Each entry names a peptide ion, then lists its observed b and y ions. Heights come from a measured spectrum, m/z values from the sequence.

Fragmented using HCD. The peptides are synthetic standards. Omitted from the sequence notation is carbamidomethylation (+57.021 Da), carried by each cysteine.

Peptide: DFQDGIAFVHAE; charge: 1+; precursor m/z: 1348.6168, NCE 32
{"mz": 219.098, "int": 6} y2
{"mz": 263.103, "int": 10} b2
{"mz": 356.156, "int": 100} y3
{"mz": 391.161, "int": 17} b3
{"mz": 455.225, "int": 31} y4
{"mz": 506.188, "int": 7} b4
{"mz": 563.210, "int": 36} b5
{"mz": 602.293, "int": 18} y5
{"mz": 673.330, "int": 14} y6
{"mz": 676.294, "int": 21} b6
{"mz": 747.331, "int": 26} b7
{"mz": 843.436, "int": 12} y8
{"mz": 894.399, "int": 11} b8
{"mz": 993.468, "int": 6} b9
{"mz": 1130.526, "int": 11} b10

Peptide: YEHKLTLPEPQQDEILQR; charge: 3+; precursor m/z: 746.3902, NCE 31
{"mz": 175.119, "int": 14} y1
{"mz": 293.113, "int": 4} b2
{"mz": 303.178, "int": 10} y2
{"mz": 386.703, "int": 1} b6(2+)
{"mz": 416.262, "int": 19} y3
{"mz": 430.172, "int": 14} b3
{"mz": 443.245, "int": 3} b7(2+)
{"mz": 451.241, "int": 1} y7(2+)
{"mz": 491.771, "int": 5} b8(2+)
{"mz": 515.270, "int": 3} y8(2+)
{"mz": 529.346, "int": 14} y4
{"mz": 556.293, "int": 12} b9(2+)
{"mz": 558.267, "int": 11} b4
{"mz": 563.796, "int": 100} y9(2+)
{"mz": 604.819, "int": 4} b10(2+)
{"mz": 658.388, "int": 24} y5
{"mz": 668.848, "int": 4} b11(2+)
{"mz": 671.351, "int": 13} b5
{"mz": 676.844, "int": 9} y11(2+)
{"mz": 732.878, "int": 1} b12(2+)
{"mz": 733.386, "int": 4} y12(2+)
{"mz": 772.399, "int": 15} b6
{"mz": 773.415, "int": 44} y6
{"mz": 854.912, "int": 1} b14(2+)
{"mz": 885.483, "int": 34} b7
{"mz": 901.474, "int": 55} y7
{"mz": 973.029, "int": 1} y16(2+)
{"mz": 982.536, "int": 2} b8
{"mz": 1029.532, "int": 16} y8
{"mz": 1111.578, "int": 22} b9
{"mz": 1126.585, "int": 59} y9
{"mz": 1255.628, "int": 7} y10
{"mz": 1336.690, "int": 2} b11
{"mz": 1352.680, "int": 5} y11

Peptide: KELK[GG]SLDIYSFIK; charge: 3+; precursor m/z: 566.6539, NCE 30
{"mz": 147.113, "int": 27} y1
{"mz": 258.145, "int": 6} b2
{"mz": 260.197, "int": 24} y2
{"mz": 307.187, "int": 5} b4(2+)
{"mz": 329.184, "int": 5} y5(2+)
{"mz": 371.229, "int": 18} b3
{"mz": 407.265, "int": 19} y3
{"mz": 464.759, "int": 17} b7(2+)
{"mz": 494.297, "int": 44} y4
{"mz": 521.301, "int": 10} b8(2+)
{"mz": 613.367, "int": 13} b4
{"mz": 646.348, "int": 5} b10(2+)
{"mz": 657.361, "int": 100} y5
{"mz": 664.366, "int": 4} y10(2+)
{"mz": 700.399, "int": 16} b5
{"mz": 770.445, "int": 38} y6
{"mz": 813.483, "int": 13} b6
{"mz": 885.472, "int": 71} y7
{"mz": 928.510, "int": 46} b7
{"mz": 998.556, "int": 7} y8
{"mz": 1041.594, "int": 10} b8
{"mz": 1085.588, "int": 7} y9

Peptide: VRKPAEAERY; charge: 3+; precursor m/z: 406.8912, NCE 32
{"mz": 182.081, "int": 6} y1
{"mz": 192.640, "int": 2} b3(2+)
{"mz": 241.166, "int": 7} b4(2+)
{"mz": 256.177, "int": 25} b2
{"mz": 276.684, "int": 5} b5(2+)
{"mz": 338.182, "int": 24} y2
{"mz": 341.206, "int": 5} b6(2+)
{"mz": 376.724, "int": 2} b7(2+)
{"mz": 384.272, "int": 68} b3
{"mz": 418.201, "int": 4} y7(2+)
{"mz": 467.225, "int": 31} y3
{"mz": 519.296, "int": 3} b9(2+)
{"mz": 538.262, "int": 100} y4
{"mz": 552.362, "int": 10} b5
{"mz": 560.299, "int": 10} y9(2+)
{"mz": 667.305, "int": 72} y5
{"mz": 681.404, "int": 6} b6
{"mz": 738.342, "int": 36} y6
{"mz": 835.394, "int": 10} y7

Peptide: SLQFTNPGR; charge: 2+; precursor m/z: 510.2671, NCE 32
{"mz": 175.119, "int": 6} y1
{"mz": 201.123, "int": 36} b2
{"mz": 232.140, "int": 3} y2
{"mz": 272.646, "int": 2} y5(2+)
{"mz": 329.193, "int": 59} y3
{"mz": 410.209, "int": 3} y7(2+)
{"mz": 443.236, "int": 22} y4
{"mz": 476.250, "int": 3} b4
{"mz": 544.284, "int": 57} y5
{"mz": 691.352, "int": 100} y6
{"mz": 819.411, "int": 58} y7

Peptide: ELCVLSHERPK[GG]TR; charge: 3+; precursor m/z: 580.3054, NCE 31
{"mz": 175.119, "int": 9} y1
{"mz": 243.134, "int": 4} b2
{"mz": 386.233, "int": 2} y5(2+)
{"mz": 403.165, "int": 5} b3
{"mz": 450.754, "int": 6} y6(2+)
{"mz": 519.284, "int": 14} y7(2+)
{"mz": 562.800, "int": 49} y8(2+)
{"mz": 615.357, "int": 3} y4
{"mz": 619.342, "int": 78} y9(2+)
{"mz": 668.876, "int": 59} y10(2+)
{"mz": 748.891, "int": 100} y11(2+)
{"mz": 805.433, "int": 4} y12(2+)

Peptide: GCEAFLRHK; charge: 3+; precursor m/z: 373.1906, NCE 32
{"mz": 147.113, "int": 91} y1
{"mz": 218.059, "int": 57} b2
{"mz": 220.640, "int": 1} y3(2+)
{"mz": 277.182, "int": 13} y4(2+)
{"mz": 284.172, "int": 32} y2
{"mz": 347.102, "int": 5} b3
{"mz": 350.716, "int": 58} y5(2+)
{"mz": 386.235, "int": 69} y6(2+)
{"mz": 440.273, "int": 60} y3
{"mz": 450.756, "int": 28} y7(2+)
{"mz": 530.771, "int": 2} y8(2+)
{"mz": 553.357, "int": 100} y4
{"mz": 700.425, "int": 75} y5
{"mz": 771.462, "int": 27} y6

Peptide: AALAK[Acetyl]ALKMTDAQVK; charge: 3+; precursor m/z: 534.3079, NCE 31
{"mz": 143.081, "int": 21} b2
{"mz": 147.113, "int": 10} y1
{"mz": 246.181, "int": 9} y2
{"mz": 256.166, "int": 9} b3
{"mz": 327.203, "int": 2} b4
{"mz": 374.240, "int": 2} y3
{"mz": 445.277, "int": 16} y4
{"mz": 460.747, "int": 5} y8(2+)
{"mz": 497.308, "int": 3} b5
{"mz": 517.289, "int": 3} y9(2+)
{"mz": 552.808, "int": 11} y10(2+)
{"mz": 560.304, "int": 7} y5
{"mz": 568.345, "int": 3} b6
{"mz": 637.860, "int": 44} y11(2+)
{"mz": 661.352, "int": 14} y6
{"mz": 673.379, "int": 100} y12(2+)
{"mz": 681.429, "int": 3} b7
{"mz": 729.921, "int": 99} y13(2+)
{"mz": 765.440, "int": 30} y14(2+)
{"mz": 792.392, "int": 25} y7
{"mz": 920.487, "int": 13} y8
{"mz": 1033.571, "int": 10} y9
{"mz": 1104.608, "int": 13} y10
{"mz": 1274.714, "int": 2} y11

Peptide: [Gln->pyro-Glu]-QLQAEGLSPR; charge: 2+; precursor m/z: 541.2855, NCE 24
{"mz": 175.119, "int": 3} y1
{"mz": 225.123, "int": 6} b2
{"mz": 272.172, "int": 22} y2
{"mz": 353.182, "int": 88} b3
{"mz": 359.204, "int": 58} y3
{"mz": 424.219, "int": 44} b4
{"mz": 429.227, "int": 9} y8(2+)
{"mz": 472.288, "int": 9} y4
{"mz": 529.309, "int": 100} y5
{"mz": 553.262, "int": 17} b5
{"mz": 610.283, "int": 27} b6
{"mz": 658.352, "int": 40} y6
{"mz": 723.367, "int": 4} b7
{"mz": 729.389, "int": 35} y7
{"mz": 810.399, "int": 3} b8

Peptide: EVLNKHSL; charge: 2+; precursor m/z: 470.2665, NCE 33
{"mz": 110.071, "int": 22} immonium H
{"mz": 132.102, "int": 18} y1
{"mz": 219.134, "int": 52} y2
{"mz": 229.118, "int": 52} b2
{"mz": 299.669, "int": 20} y5(2+)
{"mz": 356.193, "int": 100} y3
{"mz": 361.203, "int": 10} b6(2+)
{"mz": 404.719, "int": 43} b7(2+)
{"mz": 405.745, "int": 12} y7(2+)
{"mz": 484.288, "int": 35} y4
{"mz": 598.331, "int": 80} y5
{"mz": 711.415, "int": 98} y6
{"mz": 721.399, "int": 5} b6
{"mz": 808.431, "int": 10} b7
{"mz": 810.483, "int": 2} y7

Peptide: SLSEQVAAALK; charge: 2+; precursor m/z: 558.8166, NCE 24
{"mz": 147.113, "int": 6} y1
{"mz": 201.123, "int": 47} b2
{"mz": 260.197, "int": 5} y2
{"mz": 288.155, "int": 10} b3
{"mz": 331.234, "int": 6} y3
{"mz": 350.721, "int": 3} y7(2+)
{"mz": 402.271, "int": 8} y4
{"mz": 415.243, "int": 2} y8(2+)
{"mz": 417.198, "int": 4} b4
{"mz": 458.759, "int": 24} y9(2+)
{"mz": 473.308, "int": 18} y5
{"mz": 515.301, "int": 4} y10(2+)
{"mz": 545.257, "int": 3} b5
{"mz": 572.377, "int": 18} y6
{"mz": 644.325, "int": 3} b6
{"mz": 700.435, "int": 25} y7
{"mz": 715.362, "int": 2} b7
{"mz": 786.399, "int": 1} b8
{"mz": 829.478, "int": 16} y8
{"mz": 857.436, "int": 2} b9
{"mz": 916.510, "int": 100} y9
{"mz": 970.520, "int": 2} b10

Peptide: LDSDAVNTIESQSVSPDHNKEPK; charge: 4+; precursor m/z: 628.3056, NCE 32
{"mz": 147.113, "int": 10} y1
{"mz": 187.108, "int": 2} y3(2+)
{"mz": 229.118, "int": 27} b2
{"mz": 244.166, "int": 56} y2
{"mz": 316.150, "int": 3} b3
{"mz": 431.177, "int": 6} b4
{"mz": 482.746, "int": 10} y8(2+)
{"mz": 502.214, "int": 20} b5
{"mz": 526.262, "int": 27} y9(2+)
{"mz": 575.796, "int": 10} y10(2+)
{"mz": 601.283, "int": 18} b6
{"mz": 615.346, "int": 6} y5
{"mz": 619.312, "int": 49} y11(2+)
{"mz": 683.341, "int": 15} y12(2+)
{"mz": 715.326, "int": 11} b7
{"mz": 726.857, "int": 63} y13(2+)
{"mz": 752.405, "int": 16} y6
{"mz": 791.379, "int": 100} y14(2+)
{"mz": 816.373, "int": 19} b8
{"mz": 847.921, "int": 19} y15(2+)
{"mz": 867.432, "int": 3} y7
{"mz": 898.445, "int": 9} y16(2+)
{"mz": 955.466, "int": 13} y17(2+)
{"mz": 964.485, "int": 31} y8
{"mz": 1051.517, "int": 34} y9
{"mz": 1150.585, "int": 7} y10
{"mz": 1237.617, "int": 8} y11

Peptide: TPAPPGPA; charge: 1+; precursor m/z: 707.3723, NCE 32
{"mz": 187.108, "int": 4} y2
{"mz": 199.108, "int": 2} b2
{"mz": 244.129, "int": 3} y3
{"mz": 270.145, "int": 3} b3
{"mz": 341.182, "int": 17} y4
{"mz": 367.198, "int": 9} b4
{"mz": 438.235, "int": 100} y5
{"mz": 509.272, "int": 6} y6
{"mz": 521.272, "int": 3} b6